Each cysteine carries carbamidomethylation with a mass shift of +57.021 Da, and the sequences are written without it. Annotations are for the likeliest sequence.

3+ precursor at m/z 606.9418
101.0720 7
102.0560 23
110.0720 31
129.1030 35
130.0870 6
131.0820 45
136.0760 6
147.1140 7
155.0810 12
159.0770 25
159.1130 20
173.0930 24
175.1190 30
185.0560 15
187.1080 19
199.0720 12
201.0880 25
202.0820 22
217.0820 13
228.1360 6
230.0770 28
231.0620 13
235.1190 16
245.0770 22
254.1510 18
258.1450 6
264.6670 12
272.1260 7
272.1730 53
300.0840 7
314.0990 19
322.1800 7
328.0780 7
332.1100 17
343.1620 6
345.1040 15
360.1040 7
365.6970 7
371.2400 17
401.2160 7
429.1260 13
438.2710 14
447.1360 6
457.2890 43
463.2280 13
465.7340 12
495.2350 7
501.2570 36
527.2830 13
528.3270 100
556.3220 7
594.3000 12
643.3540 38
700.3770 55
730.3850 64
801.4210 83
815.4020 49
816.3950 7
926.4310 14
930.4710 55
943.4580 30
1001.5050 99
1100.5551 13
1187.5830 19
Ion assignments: 175.1190: y1, 272.1730: y2, 457.2890: y4, 528.3270: y5, 264.6670: y5^2, 643.3540: y6, 322.1800: y6^2, 730.3850: y7, 365.6970: y7^2, 801.4210: y8, 401.2160: y8^2, 930.4710: y9, 465.7340: y9^2, 1001.5050: y10, 501.2570: y10^2, 594.3000: y12^2, 159.0770: b2, 131.0820: a2, 159.1130: int SV-CO, 173.0930: int AE-CO, 187.1080: int SV, 199.0720: int ES-H2O, 201.0880: int AE, 202.0820: int SN, 217.0820: int ES, 230.0770: int ND, 231.0620: int DD, 245.0770: int DE, 258.1450: int SVA, 272.1260: int AEA, 314.0990: int DES-H2O, 332.1100: int DES, 345.1040: int NDD, 360.1040: int DDE, 447.1360: int DDES, 102.0560: immonium E
Best match: ASNDDESVAEASDAGKPR
Conf.: very strong
Close rivals: n/a
Mods: none
Calculated monoisotopic mass: 1817.8028 Da
Precursor error: +0.4 ppm
Backbone bonds with an ion: 11 of 17
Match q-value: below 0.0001
Order taken from the database: A1-S2, N3-E6, S7-V8, G15-K16

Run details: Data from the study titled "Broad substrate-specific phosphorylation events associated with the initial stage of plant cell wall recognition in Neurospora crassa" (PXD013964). Organism of origin: Neurospora crassa. Recorded for this sample: strain: FGSC 2489; genotype: wild type; medium: Vogel's salts, pre-grown on 2% sucrose; treatment: cellobiose; dose: 0.5%; time: 2 minute. Protease: trypsin. MS/MS acquired on Q Exactive.